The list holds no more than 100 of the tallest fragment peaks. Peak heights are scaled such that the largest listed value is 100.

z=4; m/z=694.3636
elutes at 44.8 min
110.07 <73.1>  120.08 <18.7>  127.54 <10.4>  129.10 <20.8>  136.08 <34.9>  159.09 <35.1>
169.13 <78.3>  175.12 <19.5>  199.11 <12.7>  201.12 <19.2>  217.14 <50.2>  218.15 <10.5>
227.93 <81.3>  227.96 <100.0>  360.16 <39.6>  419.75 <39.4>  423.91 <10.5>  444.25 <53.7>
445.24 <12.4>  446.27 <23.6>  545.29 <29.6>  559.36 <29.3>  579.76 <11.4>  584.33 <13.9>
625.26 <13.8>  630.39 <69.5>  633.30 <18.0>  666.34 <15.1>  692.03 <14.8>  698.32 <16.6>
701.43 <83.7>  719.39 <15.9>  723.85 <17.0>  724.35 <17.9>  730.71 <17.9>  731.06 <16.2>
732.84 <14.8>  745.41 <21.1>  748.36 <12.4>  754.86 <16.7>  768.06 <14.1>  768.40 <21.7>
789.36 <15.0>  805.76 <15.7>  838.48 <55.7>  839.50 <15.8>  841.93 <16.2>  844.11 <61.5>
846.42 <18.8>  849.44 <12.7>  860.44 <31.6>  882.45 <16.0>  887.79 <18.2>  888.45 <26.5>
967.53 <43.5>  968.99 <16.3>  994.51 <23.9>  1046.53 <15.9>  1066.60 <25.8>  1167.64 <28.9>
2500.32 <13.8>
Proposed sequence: LMDLLDRHVEDGNVTVQ[Deamidated]HAALSALR
Est. probability: 0.99
Chemical formula: C118H196N36O39S
Theoretical neutral mass: 2773.4181 Da
Precursor mass error: +2.6 ppm
Intensity explained: 51%
Cleavages seen: 17 of 24
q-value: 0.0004
Measured neutral mass: 2773.425 Da
Order not fixed by the main ion series: L5-D6, R7-H8, V9-D11, G12-N13, S22-L24
Peak annotations:
- 701.43: y7
- 110.07: immonium H
- 630.39: y6
- 844.11: y23+++
- 838.48: y8
- 217.14: a2
- 967.53: y9
- 360.16: b3
- 419.75: y8++
- 559.36: y5
- 1167.64: y11
- 1066.60: y10
- 994.51: b8
- 446.27: y4
- 768.40: y15-NH3++
- 175.12: y1
- 201.12: internal VT
- 846.42: b15-NH3++
- 887.79: y24+++
- 754.86: b13++
- 968.99: b17++
- 882.45: y17-NH3++
- 719.39: y14++
- 805.76: y22+++
- 692.03: y19+++
- 768.06: y21+++
- 584.33: y11++

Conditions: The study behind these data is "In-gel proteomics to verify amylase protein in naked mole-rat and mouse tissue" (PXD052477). Species in the dataset: Mus musculus and Heterocephalus glaber. The study asks how naked mole-rat hearts handle glycogen under anoxia and whether amylase protein is present in naked mole-rat and mouse organs. Heart, liver and brain homogenates from both species were separated by SDS-PAGE, and bands in the expected amylase size ranges were excised and analysed by proteomics to verify amylase. Sample conditions: extract: in-gel tryptic digest. The proteins were cleaved with trypsin. The spectra come from Orbitrap Exploris 480, and fragmentation was by HCD.